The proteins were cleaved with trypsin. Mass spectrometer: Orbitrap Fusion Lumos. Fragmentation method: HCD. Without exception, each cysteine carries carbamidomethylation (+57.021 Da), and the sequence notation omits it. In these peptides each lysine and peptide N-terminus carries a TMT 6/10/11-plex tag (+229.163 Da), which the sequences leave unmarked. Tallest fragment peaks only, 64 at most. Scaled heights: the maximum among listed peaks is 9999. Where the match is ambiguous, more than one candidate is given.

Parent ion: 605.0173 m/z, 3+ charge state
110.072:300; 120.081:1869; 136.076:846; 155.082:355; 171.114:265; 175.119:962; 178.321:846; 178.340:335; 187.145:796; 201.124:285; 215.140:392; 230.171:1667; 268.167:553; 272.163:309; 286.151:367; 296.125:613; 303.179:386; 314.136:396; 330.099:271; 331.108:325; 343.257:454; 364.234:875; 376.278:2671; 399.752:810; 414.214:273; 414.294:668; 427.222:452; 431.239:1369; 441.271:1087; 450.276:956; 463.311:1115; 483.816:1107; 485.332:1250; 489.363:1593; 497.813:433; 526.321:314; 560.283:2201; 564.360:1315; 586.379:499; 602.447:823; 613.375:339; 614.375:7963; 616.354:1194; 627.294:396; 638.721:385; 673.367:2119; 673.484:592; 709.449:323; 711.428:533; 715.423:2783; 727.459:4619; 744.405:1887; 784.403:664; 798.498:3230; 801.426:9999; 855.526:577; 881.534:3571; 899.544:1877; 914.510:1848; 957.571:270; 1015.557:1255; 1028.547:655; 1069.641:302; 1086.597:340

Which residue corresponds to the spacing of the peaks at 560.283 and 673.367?
Delta = 113.084; match: leucine or isoleucine (L/I) (residue mass 113.084).

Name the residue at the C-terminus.
The residue is arginine (R).

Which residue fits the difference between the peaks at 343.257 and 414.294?
The difference is 71.037, which corresponds to alanine (A), residue mass 71.037.

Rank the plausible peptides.
LAAELATLGALEQQR
ID confidence: 99%

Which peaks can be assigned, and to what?
LG internal at 171.114; y1+ at 175.119; TL-CO internal at 187.145; TL internal at 215.140; whole tag at 230.171; TLG internal at 272.163; y2-NH3+ at 286.151; y2+ at 303.179; b1+ at 343.257; y3-NH3+ at 414.214; b2+ at 414.294; y3+ at 431.239; b3+ at 485.332; y4+ at 560.283; a4+ at 586.379; b4+ at 614.375; y5+ at 673.367; b5-H2O+ at 709.449; b5+ at 727.459; y6+ at 744.405; y7-NH3+ at 784.403; b6+ at 798.498; y7+ at 801.426; b7-H2O+ at 881.534; b7+ at 899.544; y8+ at 914.510; y9+ at 1015.557; y10+ at 1086.597

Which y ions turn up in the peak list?
y1, y2, y3, y4, y5, y6, y7, y8, y9 and y10.

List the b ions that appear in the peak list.
b1, b2, b3, b4, b5, b6 and b7.

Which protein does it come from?
Protein FAM98C (FAM98C, Q17RN3), residues 46 to 60.